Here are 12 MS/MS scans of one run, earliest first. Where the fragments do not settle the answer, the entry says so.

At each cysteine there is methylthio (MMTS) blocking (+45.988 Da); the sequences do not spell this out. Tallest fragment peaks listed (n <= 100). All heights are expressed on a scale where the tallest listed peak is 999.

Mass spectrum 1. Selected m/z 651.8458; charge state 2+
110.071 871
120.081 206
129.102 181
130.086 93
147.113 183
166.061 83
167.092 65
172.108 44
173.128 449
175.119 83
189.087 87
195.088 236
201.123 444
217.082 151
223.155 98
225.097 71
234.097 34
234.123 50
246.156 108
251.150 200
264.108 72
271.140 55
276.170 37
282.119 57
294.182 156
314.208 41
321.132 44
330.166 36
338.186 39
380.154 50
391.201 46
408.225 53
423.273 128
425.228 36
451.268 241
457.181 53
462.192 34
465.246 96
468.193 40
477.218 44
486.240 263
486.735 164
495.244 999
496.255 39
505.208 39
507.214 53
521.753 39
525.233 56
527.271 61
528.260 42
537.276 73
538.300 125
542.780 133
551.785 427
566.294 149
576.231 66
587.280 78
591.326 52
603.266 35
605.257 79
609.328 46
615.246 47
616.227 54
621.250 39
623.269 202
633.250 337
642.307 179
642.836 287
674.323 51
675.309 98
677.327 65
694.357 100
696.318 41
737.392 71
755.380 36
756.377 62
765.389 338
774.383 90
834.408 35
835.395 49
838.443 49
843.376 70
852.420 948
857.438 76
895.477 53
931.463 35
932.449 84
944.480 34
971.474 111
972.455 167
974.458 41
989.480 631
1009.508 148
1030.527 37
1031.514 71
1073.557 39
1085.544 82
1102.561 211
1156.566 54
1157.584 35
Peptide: SIIHSAQTGNFK
Estimated probability: 99%
Alternatives: nothing close
Mass error: +3.3 ppm | Bonds covered: 10 of 11
Ion assignments: y9 2+ 495.244; y8 852.420; H immonium 110.071; y9 989.480; a2 173.128; b2 201.123; y10 2+ 551.785; y7 765.389; p-H2O 2+ 642.836; y9-H2O 2+ 486.240; b4 451.268; y10 1102.561; F immonium 120.081; int IH 251.150; y1 147.113; y1-H2O 129.102; y9-NH3 972.455; y9-NH3 2+ 486.735; y2 294.182; y5 566.294; b10 1009.508; y10-H2O 2+ 542.780; a4 423.273; b5 538.300; y9-H2O 971.474; y6 694.357; int IH-CO 223.155; y4 465.246; y1-NH3 130.086; y10-NH3 1085.544; int HS 225.097; b7 737.392; y6-NH3 677.327; b11 1156.566; y3 408.225; b6-H2O 591.326; b8 838.443; y8-NH3 835.395; b6 609.328; y3-NH3 391.201; b3 314.208; b10-H2O 2+ 496.255; y2-H2O 276.170; y8-H2O 834.408

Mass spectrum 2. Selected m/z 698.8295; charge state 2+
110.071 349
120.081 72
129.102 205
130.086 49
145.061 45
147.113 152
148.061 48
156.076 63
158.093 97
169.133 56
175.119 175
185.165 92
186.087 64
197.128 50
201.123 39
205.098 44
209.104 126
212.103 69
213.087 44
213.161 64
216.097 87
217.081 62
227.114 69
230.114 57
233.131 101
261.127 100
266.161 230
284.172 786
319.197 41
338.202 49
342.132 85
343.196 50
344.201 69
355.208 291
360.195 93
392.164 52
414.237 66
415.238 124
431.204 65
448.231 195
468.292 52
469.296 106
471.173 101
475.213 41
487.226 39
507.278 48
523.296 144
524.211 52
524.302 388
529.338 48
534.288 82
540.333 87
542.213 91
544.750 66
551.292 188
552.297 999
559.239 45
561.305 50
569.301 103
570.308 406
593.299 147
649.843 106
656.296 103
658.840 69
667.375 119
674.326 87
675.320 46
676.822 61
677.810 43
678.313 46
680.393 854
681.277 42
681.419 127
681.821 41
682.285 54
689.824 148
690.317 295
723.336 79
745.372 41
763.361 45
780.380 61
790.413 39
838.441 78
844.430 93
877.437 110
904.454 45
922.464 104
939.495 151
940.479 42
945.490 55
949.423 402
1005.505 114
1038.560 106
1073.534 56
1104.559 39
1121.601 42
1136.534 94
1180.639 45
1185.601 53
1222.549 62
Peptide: FGSRPEAVTQCR
Estimated probability: 99%
Alternatives: nothing close
Mass error: +4.1 ppm | Bonds covered: 8 of 11
Ion assignments: y8 949.423; p-NH3 2+ 690.317; b4 448.231; y1 175.119; p-H2O 2+ 689.824; y1-NH3 158.093; b8 844.430; b6 674.326; y6 723.336; F immonium 120.081; y9-NH3 2+ 544.750; b4-NH3 431.204; b11 1222.549; b10 1073.534; b9 945.490; b2 205.098; y8 2+ 475.213; b7 745.372

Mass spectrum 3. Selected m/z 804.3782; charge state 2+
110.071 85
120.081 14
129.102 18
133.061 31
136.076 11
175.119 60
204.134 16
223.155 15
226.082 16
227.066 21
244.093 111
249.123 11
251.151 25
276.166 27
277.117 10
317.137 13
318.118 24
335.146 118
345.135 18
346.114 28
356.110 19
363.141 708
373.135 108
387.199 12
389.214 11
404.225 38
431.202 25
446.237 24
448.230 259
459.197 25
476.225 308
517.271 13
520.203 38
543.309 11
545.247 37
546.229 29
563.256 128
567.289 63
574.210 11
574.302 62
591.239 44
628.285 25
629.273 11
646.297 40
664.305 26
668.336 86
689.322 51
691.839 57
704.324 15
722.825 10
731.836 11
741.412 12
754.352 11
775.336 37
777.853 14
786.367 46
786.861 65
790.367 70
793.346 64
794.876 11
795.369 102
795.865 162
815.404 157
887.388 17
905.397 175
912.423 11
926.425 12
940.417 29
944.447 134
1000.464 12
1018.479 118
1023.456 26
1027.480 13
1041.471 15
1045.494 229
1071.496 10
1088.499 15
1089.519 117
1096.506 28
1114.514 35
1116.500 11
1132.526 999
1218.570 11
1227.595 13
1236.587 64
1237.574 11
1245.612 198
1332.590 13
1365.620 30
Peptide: [Gln->pyro-Glu]-QNHISTEFTYQTR
Estimated probability: 99%
Alternatives: nothing close
Mass error: +2.6 ppm | Bonds covered: 11 of 12
Ion assignments: y9 1132.526; b3 363.141; b4 476.225; a4 448.230; y8 1045.494; y10 1245.612; p-NH3 2+ 795.865; y6 815.404; y7 944.447; b5 563.256; a3 335.146; p-H2O 2+ 795.369; y5 668.336; H immonium 110.071; b7 793.346; y4 567.289; y1 175.119; y11 2+ 691.839; b6-H2O 646.297; y3 404.225; b7-H2O 775.336; b5-H2O 545.247; y9-H2O 1114.514; b8 940.417; b5-NH3 546.229; b3-NH3 346.114; y2 276.166; b6 664.305; b9-H2O 1023.456; b4-NH3 459.197; int HI 251.151; b2 226.082; int HI-CO 223.155; b9 1041.471; F immonium 120.081; b11 1332.590; y8-H2O 1027.480; y10-H2O 1227.595; y3-NH3 387.199; int FT 249.123; Y immonium 136.076; a8 912.423; int EF 277.117

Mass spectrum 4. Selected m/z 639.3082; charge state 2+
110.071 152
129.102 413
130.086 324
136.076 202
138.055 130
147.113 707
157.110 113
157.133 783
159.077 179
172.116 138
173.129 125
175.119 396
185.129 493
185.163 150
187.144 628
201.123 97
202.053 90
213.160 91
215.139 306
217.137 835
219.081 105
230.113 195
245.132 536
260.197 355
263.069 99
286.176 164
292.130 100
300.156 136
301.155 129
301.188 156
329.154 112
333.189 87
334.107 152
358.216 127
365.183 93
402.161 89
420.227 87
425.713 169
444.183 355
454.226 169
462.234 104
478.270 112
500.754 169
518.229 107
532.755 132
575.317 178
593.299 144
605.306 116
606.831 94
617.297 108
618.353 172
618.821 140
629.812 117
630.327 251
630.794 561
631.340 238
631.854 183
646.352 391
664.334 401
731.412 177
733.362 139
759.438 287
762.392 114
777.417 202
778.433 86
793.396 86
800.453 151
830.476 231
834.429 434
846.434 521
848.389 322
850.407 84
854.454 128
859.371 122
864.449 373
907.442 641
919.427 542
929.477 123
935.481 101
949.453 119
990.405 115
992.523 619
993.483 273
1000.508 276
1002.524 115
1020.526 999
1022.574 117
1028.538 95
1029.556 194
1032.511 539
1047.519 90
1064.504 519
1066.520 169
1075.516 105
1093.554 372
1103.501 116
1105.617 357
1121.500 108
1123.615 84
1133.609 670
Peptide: RGDDWTQMLR
Estimated probability: 90%
Alternatives: nothing close
Mass error: +2.8 ppm | Bonds covered: 7 of 9
Ion assignments: p-NH3 2+ 630.794; y8 1064.504; y6 834.429; y1 175.119; b4 444.183; y5-H2O 630.327; y8 2+ 532.755; b7 859.371; y7 949.453; b9 1103.501; b8 990.405; y1-H2O 157.110; b3 329.154; y9 1121.500

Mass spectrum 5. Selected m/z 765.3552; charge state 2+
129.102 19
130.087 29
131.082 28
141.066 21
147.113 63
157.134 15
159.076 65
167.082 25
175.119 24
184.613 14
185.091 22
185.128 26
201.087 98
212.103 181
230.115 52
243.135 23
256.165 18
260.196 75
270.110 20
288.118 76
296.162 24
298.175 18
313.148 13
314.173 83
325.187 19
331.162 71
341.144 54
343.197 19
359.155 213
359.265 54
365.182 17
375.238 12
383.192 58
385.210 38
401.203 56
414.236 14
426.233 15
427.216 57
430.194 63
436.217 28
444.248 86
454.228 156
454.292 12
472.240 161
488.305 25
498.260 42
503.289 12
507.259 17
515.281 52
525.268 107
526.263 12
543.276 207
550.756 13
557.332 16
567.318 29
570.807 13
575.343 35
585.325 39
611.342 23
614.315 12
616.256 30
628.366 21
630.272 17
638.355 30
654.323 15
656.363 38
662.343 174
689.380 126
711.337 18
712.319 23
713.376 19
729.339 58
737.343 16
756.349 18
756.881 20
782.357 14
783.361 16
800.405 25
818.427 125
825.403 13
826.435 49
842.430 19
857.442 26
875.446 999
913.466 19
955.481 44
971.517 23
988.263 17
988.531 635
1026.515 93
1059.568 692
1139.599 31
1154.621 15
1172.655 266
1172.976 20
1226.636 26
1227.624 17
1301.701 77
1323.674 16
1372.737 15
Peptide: GCPSLAEHWQSIR
Estimated probability: 90%
Alternatives: nothing close
Mass error: +2.8 ppm | Bonds covered: 10 of 12
Ion assignments: y11 2+ 662.343; y5 689.380; y8 1026.515; y6 826.435; y7 955.481; y9 1139.599; y10 1226.636; y1 175.119; p-H2O 2+ 756.349; y11 1323.674; y4 503.289; y3 375.238

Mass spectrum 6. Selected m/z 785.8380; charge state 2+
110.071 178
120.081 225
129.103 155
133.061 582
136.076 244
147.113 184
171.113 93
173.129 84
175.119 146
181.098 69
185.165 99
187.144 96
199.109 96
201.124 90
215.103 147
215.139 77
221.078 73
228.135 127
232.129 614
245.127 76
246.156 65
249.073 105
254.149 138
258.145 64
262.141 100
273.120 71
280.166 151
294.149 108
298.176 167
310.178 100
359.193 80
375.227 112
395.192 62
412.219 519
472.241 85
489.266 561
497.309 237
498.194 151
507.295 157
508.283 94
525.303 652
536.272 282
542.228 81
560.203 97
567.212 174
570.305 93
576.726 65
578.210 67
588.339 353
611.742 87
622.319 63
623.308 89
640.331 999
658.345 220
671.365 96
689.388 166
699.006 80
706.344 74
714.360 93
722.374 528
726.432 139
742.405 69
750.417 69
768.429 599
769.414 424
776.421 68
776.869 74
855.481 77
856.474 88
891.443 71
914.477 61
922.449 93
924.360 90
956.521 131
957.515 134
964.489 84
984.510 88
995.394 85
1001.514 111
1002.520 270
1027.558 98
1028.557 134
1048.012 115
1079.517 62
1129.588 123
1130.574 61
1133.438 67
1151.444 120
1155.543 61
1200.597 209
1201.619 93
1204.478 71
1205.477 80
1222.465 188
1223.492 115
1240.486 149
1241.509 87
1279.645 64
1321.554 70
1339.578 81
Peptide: GSGACGVNTMASSAVVN
Estimated probability: 90%
Alternatives: nothing close
Mass error: +1.8 ppm | Bonds covered: 6 of 16
Ion assignments: y2 232.129; y1 133.061; y5 489.266; b14-H2O 1222.465; b14 1240.486; y2-NH3 215.103; b13-H2O 1151.444; b7-H2O 560.203; y5-NH3 472.241; a4 245.127; b4 273.120; b15-H2O 1321.554; b7 578.210

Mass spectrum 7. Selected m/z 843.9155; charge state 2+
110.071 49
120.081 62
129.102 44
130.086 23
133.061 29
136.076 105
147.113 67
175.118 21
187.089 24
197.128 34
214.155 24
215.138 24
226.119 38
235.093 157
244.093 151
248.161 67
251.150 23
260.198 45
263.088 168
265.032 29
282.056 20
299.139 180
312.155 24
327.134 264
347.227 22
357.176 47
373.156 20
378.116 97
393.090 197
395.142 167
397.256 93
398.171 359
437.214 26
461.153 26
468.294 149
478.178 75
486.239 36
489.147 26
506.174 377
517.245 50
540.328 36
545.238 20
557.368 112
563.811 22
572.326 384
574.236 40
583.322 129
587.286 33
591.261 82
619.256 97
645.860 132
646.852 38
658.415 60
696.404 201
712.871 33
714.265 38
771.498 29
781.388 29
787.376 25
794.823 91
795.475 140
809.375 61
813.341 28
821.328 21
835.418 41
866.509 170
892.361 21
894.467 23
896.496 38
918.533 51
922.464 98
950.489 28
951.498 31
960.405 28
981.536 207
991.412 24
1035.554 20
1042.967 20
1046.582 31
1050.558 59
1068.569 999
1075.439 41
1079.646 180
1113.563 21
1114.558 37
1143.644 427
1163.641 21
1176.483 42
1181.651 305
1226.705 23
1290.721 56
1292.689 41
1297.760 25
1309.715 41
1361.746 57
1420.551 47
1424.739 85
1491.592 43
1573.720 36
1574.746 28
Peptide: ICDQISDAVLDAHLK
Estimated probability: 99%
Alternatives: nothing close
Mass error: +2.8 ppm | Bonds covered: 14 of 14
Ion assignments: y10 1068.569; b4 506.174; y11 1181.651; y9 981.536; y6 696.404; int CDQ 393.090; y8 866.509; b2 263.088; a2 235.093; int DQ 244.093; y4 468.294; y7 795.475; y5 583.322; b3 378.116; b5 619.256; y3 397.256; y13 1424.739; a5 591.261; a4 478.178; y1 147.113; y10-H2O 1050.558; H immonium 110.071; int DQI 357.176; y2 260.198; y1-H2O 129.102; y12-NH3 1292.689; y12 1309.715; y12-NH3 2+ 646.852; y14 1573.720; y13 2+ 712.871; int CD 265.032; b4-NH3 489.147; int LDAH 437.214; y14 2+ 787.376; y1-NH3 130.086; int HL 251.150; y11-H2O 1163.641; b8 892.361
Probable co-eluting peptide: VPADETDFVCFEGGR [z=2] - y1 175.118; b2 197.128; y6 714.265; y7 813.341; y8 960.405; y9 1075.439; y10 1176.483; y12 1420.551; y13 1491.592

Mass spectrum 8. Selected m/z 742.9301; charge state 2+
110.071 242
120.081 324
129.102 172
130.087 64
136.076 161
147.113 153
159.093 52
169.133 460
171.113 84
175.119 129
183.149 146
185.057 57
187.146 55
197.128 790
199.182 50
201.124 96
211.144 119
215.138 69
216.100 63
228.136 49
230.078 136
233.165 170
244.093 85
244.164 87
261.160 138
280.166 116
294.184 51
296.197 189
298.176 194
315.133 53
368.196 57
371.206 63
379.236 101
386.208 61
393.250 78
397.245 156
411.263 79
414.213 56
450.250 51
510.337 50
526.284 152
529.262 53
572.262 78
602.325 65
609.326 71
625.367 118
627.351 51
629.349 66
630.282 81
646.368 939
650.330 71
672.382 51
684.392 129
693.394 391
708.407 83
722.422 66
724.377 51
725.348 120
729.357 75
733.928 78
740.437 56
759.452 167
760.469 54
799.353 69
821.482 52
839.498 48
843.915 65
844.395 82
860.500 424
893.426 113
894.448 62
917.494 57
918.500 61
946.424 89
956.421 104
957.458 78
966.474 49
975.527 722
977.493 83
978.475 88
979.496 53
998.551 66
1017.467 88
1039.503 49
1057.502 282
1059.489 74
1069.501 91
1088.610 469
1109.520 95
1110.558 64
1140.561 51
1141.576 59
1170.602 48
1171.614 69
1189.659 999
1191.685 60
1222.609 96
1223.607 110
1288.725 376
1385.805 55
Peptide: VPVTLDTIPVFQR
Estimated probability: 99%
Alternatives: nothing close
Mass error: +3.9 ppm | Bonds covered: 10 of 12
Ion assignments: y10 1189.659; y5 646.368; b2 197.128; y8 975.527; y9 1088.610; a2 169.133; y7 860.500; y12 2+ 693.394; y11 1288.725; F immonium 120.081; int PVT 298.176; b3 296.197; y6 759.452; b4 397.245; int PVTLD 526.284; int IP-CO 183.149; y12-H2O 2+ 684.392; y1 175.119; int IP 211.144; int PVT-H2O 280.166; b4-H2O 379.236; int VT 201.124; int PVTL 411.263; p-H2O 2+ 733.928; int TL 215.138; int TL-CO 187.146; b8-H2O 821.482; y3 450.250

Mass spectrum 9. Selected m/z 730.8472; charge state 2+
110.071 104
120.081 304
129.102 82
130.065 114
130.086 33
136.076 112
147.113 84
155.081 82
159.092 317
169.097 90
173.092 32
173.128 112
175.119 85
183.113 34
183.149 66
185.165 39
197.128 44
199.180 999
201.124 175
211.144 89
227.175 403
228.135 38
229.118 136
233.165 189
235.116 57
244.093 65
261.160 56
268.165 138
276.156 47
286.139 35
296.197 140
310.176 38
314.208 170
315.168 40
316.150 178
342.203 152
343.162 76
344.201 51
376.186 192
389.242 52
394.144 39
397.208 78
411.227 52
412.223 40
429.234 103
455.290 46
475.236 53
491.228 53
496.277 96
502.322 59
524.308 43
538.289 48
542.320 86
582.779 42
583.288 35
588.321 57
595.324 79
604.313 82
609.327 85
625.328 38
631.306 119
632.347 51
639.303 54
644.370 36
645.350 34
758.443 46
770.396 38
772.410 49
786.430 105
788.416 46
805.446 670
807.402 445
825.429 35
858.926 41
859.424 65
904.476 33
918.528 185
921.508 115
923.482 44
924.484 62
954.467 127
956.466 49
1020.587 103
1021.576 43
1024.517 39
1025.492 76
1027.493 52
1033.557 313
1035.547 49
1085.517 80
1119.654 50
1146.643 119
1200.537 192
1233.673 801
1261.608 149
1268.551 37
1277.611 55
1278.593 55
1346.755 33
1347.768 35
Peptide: FIDMFPDSSFVR
Estimated probability: 99%
Alternatives: nothing close
Mass error: -0.5 ppm | Bonds covered: 6 of 11
Ion assignments: y7 807.402; F immonium 120.081; b3 376.186; y10 1200.537; a2 233.165; y8 954.467; y1 175.119; y9 1085.517; y5 595.324; b2 261.160
Probable co-eluting peptide: IISLDLPVAEVYK [z=2] - y1 147.113; b2 227.175; y2 310.176; b3 314.208; y4 538.289; b5 542.320; y5 609.327; y7 805.446; y8 918.528; y9 1033.557; y10 1146.643; y11 1233.673; y12 1346.755

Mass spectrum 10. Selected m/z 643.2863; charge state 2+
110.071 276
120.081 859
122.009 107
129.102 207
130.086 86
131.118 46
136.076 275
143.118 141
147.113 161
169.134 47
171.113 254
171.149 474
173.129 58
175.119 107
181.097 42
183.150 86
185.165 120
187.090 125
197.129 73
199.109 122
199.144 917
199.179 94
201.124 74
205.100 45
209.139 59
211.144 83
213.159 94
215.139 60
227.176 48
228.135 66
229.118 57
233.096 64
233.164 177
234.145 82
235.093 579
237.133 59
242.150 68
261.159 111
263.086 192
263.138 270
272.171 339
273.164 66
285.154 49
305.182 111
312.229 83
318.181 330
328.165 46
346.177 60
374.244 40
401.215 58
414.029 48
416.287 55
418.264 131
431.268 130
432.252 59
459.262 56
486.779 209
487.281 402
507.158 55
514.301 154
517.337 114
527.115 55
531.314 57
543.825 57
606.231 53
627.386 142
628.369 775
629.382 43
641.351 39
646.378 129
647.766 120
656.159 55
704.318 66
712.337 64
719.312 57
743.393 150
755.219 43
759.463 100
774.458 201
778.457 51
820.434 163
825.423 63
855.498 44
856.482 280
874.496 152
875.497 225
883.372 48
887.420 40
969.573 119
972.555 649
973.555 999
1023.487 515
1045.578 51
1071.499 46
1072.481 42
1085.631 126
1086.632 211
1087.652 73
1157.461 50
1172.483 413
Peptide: ICCDLEVLASK
Estimated probability: 99%
Alternatives: nothing close
Mass error: -0.4 ppm | Bonds covered: 10 of 10
Ion assignments: y6-H2O 628.369; a2 235.093; y9 1023.487; y10 1172.483; y8-H2O 856.482; y1-H2O 129.102; b2 263.086; y1 147.113; y8 874.496; y4 418.264; y6 646.378; y5 517.337; y3 305.182; y7 759.463; y1-NH3 130.086; y2 234.145; int CDLE 507.158; b4 527.115; int CCD 414.029
Probable co-eluting peptide: VVLPTFILEPR [z=2] - y1 175.119; b2 199.144; y2 272.171; b3 312.229; y3 401.215; y4 514.301; y5 627.386; y6 774.458; y7 875.497; y8 972.555; y9 1085.631

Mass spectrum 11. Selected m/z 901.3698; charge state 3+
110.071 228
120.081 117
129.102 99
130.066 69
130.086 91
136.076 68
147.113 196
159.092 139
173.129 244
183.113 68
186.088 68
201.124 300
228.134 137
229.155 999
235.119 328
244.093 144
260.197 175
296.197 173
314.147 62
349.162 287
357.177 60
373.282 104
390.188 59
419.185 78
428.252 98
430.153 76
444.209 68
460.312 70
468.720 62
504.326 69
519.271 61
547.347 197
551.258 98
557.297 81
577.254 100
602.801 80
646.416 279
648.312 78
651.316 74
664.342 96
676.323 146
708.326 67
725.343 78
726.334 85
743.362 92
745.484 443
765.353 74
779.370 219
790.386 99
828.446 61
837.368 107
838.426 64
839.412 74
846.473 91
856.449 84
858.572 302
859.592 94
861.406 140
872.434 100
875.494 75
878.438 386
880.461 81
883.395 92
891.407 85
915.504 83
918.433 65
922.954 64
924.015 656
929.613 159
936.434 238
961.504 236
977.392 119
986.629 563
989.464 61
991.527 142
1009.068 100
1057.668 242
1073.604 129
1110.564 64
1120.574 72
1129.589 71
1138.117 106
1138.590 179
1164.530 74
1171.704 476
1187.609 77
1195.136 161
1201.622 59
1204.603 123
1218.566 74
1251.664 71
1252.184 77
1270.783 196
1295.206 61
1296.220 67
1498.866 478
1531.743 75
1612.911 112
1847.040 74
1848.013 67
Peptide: M[Oxidation]SHTLNHVPMPCDWNQWNCAPL
Estimated probability: 60%
Alternatives: nothing close
Ion assignments: y2 229.155; b8 936.434; H immonium 110.071; W immonium 159.092; b16 2+ 977.392; b7 837.368; b8-CH4SO 872.434; b7 2+ 419.185; b10 1164.530; b8-H2O 918.433; b8 2+ 468.720

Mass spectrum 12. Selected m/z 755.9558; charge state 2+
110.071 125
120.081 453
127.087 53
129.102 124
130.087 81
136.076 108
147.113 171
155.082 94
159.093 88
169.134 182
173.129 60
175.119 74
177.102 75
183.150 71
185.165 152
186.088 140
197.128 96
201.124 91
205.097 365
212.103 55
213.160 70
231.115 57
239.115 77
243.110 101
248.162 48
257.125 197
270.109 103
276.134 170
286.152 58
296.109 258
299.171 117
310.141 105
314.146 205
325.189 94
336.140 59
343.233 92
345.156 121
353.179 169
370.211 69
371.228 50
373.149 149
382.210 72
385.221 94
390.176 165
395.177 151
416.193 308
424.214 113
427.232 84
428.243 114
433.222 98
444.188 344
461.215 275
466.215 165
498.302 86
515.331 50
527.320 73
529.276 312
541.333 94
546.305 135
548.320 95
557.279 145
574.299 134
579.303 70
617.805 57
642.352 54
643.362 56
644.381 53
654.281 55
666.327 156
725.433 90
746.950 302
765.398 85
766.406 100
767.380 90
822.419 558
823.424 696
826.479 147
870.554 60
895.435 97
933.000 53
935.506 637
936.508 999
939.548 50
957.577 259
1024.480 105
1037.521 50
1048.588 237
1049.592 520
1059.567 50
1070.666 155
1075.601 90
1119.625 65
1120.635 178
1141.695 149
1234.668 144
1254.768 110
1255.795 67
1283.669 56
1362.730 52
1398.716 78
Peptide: QQLALSLLEVLQR
Estimated probability: 90%
Alternatives: nothing close
Mass error: +6.1 ppm | Bonds covered: 8 of 12
Ion assignments: p-H2O 2+ 746.950; y8 957.577; b2 257.125; b3-NH3 353.179; y9 1070.666; y10 1141.695; b4-NH3 424.214; y11 1254.768; y4-NH3 498.302; b2-H2O 239.115; y1 175.119; y9-NH3 2+ 527.320; b3 370.211; y7 870.554; y2-NH3 286.152; y5 644.381; y8-H2O 939.548; y4 515.331
Probable co-eluting peptide: FGANAILGVSLAVCK [z=2] - y1 147.113; b2 205.097; b3 276.134; y2 296.109; b4 390.176; y3 395.177; b5 461.215; y4 466.215; b6 574.299; y5 579.303; y7 765.398; y8 822.419; y9 935.506; y10 1048.588; y11 1119.625

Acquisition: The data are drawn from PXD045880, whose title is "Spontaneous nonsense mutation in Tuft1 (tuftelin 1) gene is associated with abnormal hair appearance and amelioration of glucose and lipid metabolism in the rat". organism=Rattus norvegicus. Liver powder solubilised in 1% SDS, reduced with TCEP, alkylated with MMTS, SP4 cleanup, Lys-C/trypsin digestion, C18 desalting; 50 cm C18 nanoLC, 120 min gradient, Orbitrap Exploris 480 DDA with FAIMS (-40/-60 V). Experimental condition: strain: BXH6 recombinant inbred; material: liver; genotype: wild type. Proteins were digested with trypsin. How were the spectra acquired? On Orbitrap Exploris 480, using HCD.